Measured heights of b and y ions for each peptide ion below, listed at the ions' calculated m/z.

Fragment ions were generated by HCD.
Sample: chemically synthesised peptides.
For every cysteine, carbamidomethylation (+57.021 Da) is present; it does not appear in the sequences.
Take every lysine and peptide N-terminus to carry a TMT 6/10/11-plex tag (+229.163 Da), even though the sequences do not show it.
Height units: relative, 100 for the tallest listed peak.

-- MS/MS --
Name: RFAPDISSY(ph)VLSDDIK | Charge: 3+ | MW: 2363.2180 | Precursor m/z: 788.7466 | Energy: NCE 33
#MZ | int | Annotation
302.692 | 4 | b3 2+
376.276 | 49 | y1
386.271 | 6 | b1
408.732 | 82 | b5 2+
460.269 | 3 | y6 2+
465.274 | 20 | b6 2+
489.360 | 42 | y2
508.790 | 29 | b7 2+
509.803 | 3 | y7 2+
533.340 | 3 | b2
552.306 | 28 | b8 2+
604.387 | 47 | y3
673.821 | 83 | b9 2+
674.834 | 6 | y9 2+
719.414 | 38 | y4
723.355 | 98 | b10 2+
779.897 | 41 | b11 2+
806.446 | 100 | y5
816.457 | 21 | b5
823.413 | 7 | b12 2+
880.927 | 17 | b13 2+
919.530 | 52 | y6
938.440 | 19 | b14 2+
994.982 | 5 | b15 2+
1016.573 | 5 | b7
1018.598 | 12 | y7
1103.605 | 5 | b8
1261.628 | 5 | y8
1346.634 | 3 | b9
1348.660 | 4 | y9
1435.692 | 3 | y10
1445.703 | 3 | b10
1548.776 | 6 | y11

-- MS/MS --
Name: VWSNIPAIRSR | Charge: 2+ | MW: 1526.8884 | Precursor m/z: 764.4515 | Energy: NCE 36
#MZ | int | Annotation
175.119 | 32 | y1
262.151 | 17 | y2
329.239 | 100 | b1
418.252 | 3 | y3
507.296 | 4 | y9 2+
515.318 | 28 | b2
531.336 | 4 | y4
600.336 | 25 | y10 2+
602.350 | 20 | b3
633.880 | 21 | b9 2+
677.396 | 21 | b10 2+
699.426 | 38 | y6
716.393 | 58 | b4
812.510 | 8 | y7
829.477 | 50 | b5
926.553 | 9 | y8
997.567 | 18 | b7
1013.585 | 21 | y9
1110.651 | 8 | b8
1199.664 | 36 | y10
1266.752 | 7 | b9

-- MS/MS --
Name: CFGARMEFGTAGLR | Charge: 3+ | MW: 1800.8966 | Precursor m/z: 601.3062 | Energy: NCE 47
#MZ | int | Annotation
175.119 | 100 | y1
288.203 | 6 | y2
345.224 | 8 | y3
390.201 | 53 | b1
411.218 | 11 | b5 2+
416.262 | 13 | y4
476.738 | 2 | b6 2+
517.309 | 5 | y5
537.269 | 18 | b2
541.260 | 13 | b7 2+
574.331 | 25 | y6
594.291 | 38 | b3
614.794 | 3 | b8 2+
643.305 | 9 | b9 2+
665.328 | 16 | b4
693.828 | 7 | b10 2+
706.859 | 2 | y13 2+
721.399 | 21 | y7
729.347 | 2 | b11 2+
757.858 | 2 | b12 2+
850.442 | 8 | y8
981.482 | 7 | y9

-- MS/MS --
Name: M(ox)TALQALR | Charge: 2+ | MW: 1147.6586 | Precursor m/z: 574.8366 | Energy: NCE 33
#MZ | int | Annotation
175.119 | 100 | y1
288.203 | 4 | y2
359.240 | 6 | y3
377.206 | 12 | b1
478.253 | 4 | b2
487.299 | 6 | y4
549.290 | 15 | b3
600.383 | 8 | y5
662.374 | 13 | b4
671.420 | 73 | y6
772.468 | 27 | y7
790.433 | 11 | b5
861.470 | 17 | b6
974.554 | 6 | b7

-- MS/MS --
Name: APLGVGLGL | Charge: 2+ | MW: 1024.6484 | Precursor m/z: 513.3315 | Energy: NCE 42
#MZ | int | Annotation
132.102 | 16 | y1
189.123 | 22 | y2
301.207 | 53 | b1
302.207 | 5 | y3
398.260 | 7 | b2
511.344 | 15 | b3
568.366 | 100 | b4
667.434 | 24 | b5
724.456 | 67 | b6
725.456 | 17 | y8
837.540 | 2 | b7
894.561 | 1 | b8

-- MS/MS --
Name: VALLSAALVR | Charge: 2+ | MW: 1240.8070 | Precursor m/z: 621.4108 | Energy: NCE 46
#MZ | int | Annotation
175.119 | 100 | y1
274.187 | 13 | y2
329.239 | 54 | b1
365.235 | 3 | y7 2+
387.271 | 7 | y3
400.276 | 59 | b2
457.295 | 2 | y9 2+
458.309 | 7 | y4
513.360 | 70 | b3
529.346 | 9 | y5
616.378 | 12 | y6
626.444 | 40 | b4
713.476 | 46 | b5
729.462 | 12 | y7
784.513 | 33 | b6
842.546 | 9 | y8
855.550 | 29 | b7
913.583 | 26 | y9
968.634 | 3 | b8

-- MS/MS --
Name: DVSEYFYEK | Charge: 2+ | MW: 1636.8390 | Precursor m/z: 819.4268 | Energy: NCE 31
#MZ | int | Annotation
345.197 | 83 | b1
376.276 | 100 | y1
444.266 | 57 | b2
505.318 | 46 | y2
531.298 | 38 | b3
660.340 | 72 | b4
668.382 | 64 | y3
815.450 | 54 | y4
823.404 | 56 | b5
970.472 | 53 | b6
978.513 | 55 | y5
1107.556 | 25 | y6
1133.535 | 31 | b7
1194.588 | 65 | y7
1262.578 | 48 | b8
1293.656 | 27 | y8

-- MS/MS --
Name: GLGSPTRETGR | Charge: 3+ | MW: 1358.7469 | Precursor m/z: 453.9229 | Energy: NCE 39
#MZ | int | Annotation
175.119 | 44 | y1
232.140 | 8 | y2
287.192 | 16 | b1
309.670 | 5 | y5 2+
333.188 | 40 | y3
400.276 | 23 | b2
408.720 | 11 | y7 2+
449.769 | 13 | b7 2+
452.236 | 3 | y8 2+
457.297 | 69 | b3
462.231 | 38 | y4
480.746 | 15 | y9 2+
514.290 | 10 | b8 2+
537.289 | 9 | y10 2+
544.329 | 100 | b4
593.325 | 29 | b10 2+
742.430 | 4 | b6

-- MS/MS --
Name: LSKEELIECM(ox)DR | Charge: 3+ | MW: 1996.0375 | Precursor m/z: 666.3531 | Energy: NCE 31
#MZ | int | Annotation
175.119 | 90 | y1
290.146 | 7 | y2
343.254 | 21 | b1
394.276 | 10 | b3 2+
430.286 | 4 | b2
437.181 | 3 | y3
458.797 | 33 | b4 2+
523.318 | 76 | b5 2+
579.860 | 69 | b6 2+
597.212 | 15 | y4
636.402 | 70 | b7 2+
700.924 | 100 | b8 2+
726.255 | 9 | y5
780.939 | 31 | b9 2+
784.387 | 3 | y10 2+
827.903 | 28 | y11 2+
839.339 | 8 | y6
854.457 | 10 | b10 2+
911.970 | 59 | b11 2+
952.423 | 12 | y7
1081.465 | 7 | y8
1158.714 | 4 | b6
1210.508 | 3 | y9
1400.840 | 3 | b8